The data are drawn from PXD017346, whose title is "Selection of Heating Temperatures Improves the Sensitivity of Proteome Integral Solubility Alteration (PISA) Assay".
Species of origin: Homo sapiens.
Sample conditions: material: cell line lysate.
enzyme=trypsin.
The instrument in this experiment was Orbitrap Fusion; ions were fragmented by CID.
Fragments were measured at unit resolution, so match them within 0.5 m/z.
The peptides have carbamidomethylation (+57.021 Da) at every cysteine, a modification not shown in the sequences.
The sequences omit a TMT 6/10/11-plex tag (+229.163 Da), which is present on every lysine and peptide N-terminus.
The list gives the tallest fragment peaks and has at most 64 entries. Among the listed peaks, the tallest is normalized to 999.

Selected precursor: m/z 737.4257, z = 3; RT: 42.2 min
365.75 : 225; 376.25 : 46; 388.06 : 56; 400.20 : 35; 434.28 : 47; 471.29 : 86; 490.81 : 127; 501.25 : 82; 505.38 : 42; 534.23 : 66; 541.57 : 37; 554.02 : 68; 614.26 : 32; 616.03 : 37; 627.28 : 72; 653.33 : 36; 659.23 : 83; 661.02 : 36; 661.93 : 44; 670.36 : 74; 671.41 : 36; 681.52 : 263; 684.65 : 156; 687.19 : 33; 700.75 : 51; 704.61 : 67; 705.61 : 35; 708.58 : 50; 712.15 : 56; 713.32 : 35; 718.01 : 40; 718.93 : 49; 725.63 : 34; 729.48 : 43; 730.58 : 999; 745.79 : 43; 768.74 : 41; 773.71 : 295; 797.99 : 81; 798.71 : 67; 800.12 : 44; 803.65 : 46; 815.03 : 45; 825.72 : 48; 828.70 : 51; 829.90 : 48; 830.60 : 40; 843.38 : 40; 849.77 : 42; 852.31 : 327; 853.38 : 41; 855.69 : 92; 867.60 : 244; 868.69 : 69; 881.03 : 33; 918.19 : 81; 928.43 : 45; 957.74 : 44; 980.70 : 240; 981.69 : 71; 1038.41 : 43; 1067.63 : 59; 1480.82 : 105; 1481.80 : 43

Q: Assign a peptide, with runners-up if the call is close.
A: GIAPIWISGENIPQEK [confident]

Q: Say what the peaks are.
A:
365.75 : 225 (y4^2+); 376.25 : 46 (y1); 388.06 : 56 (unknown); 400.20 : 35 (b2); 434.28 : 47 (unknown); 471.29 : 86 (b3); 490.81 : 127 (b7^2+); 501.25 : 82 (unknown); 505.38 : 42 (y2); 534.23 : 66 (unknown); 541.57 : 37 (unknown); 554.02 : 68 (unknown); 614.26 : 32 (unknown); 616.03 : 37 (y9^2+); 627.28 : 72 (unknown); 653.33 : 36 (unknown); 659.23 : 83 (unknown); 661.02 : 36 (unknown); 661.93 : 44 (unknown); 670.36 : 74 (unknown); 671.41 : 36 (unknown); 681.52 : 263 (b5); 684.65 : 156 (b11^2+); 687.19 : 33 (unknown); 700.75 : 51 (unknown); 704.61 : 67 (unknown); 705.61 : 35 (unknown); 708.58 : 50 (unknown); 712.15 : 56 (unknown); 713.32 : 35 (unknown); 718.01 : 40 (unknown); 718.93 : 49 (unknown); 725.63 : 34 (unknown); 729.48 : 43 (unknown); 730.58 : 999 (y4); 745.79 : 43 (unknown); 768.74 : 41 (unknown); 773.71 : 295 (unknown); 797.99 : 81 (unknown); 798.71 : 67 (unknown); 800.12 : 44 (unknown); 803.65 : 46 (unknown); 815.03 : 45 (unknown); 825.72 : 48 (unknown); 828.70 : 51 (unknown); 829.90 : 48 (unknown); 830.60 : 40 (unknown); 843.38 : 40 (unknown); 849.77 : 42 (unknown); 852.31 : 327 (unknown); 853.38 : 41 (unknown); 855.69 : 92 (unknown); 867.60 : 244 (b6); 868.69 : 69 (b6 13C); 881.03 : 33 (unknown); 918.19 : 81 (b15^2+); 928.43 : 45 (unknown); 957.74 : 44 (y6); 980.70 : 240 (b7); 981.69 : 71 (b7 13C); 1038.41 : 43 (unknown); 1067.63 : 59 (b8); 1480.82 : 105 (b12); 1481.80 : 43 (b12 13C)

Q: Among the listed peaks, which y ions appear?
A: y1, y2, y4, y6 and y9.

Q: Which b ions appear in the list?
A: b2, b3, b5, b6, b7, b8, b11, b12 and b15.

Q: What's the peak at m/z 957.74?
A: You are looking at y6 at m/z 957.74, which corresponds to the last 6 residues (NIPQEK), charge 1+.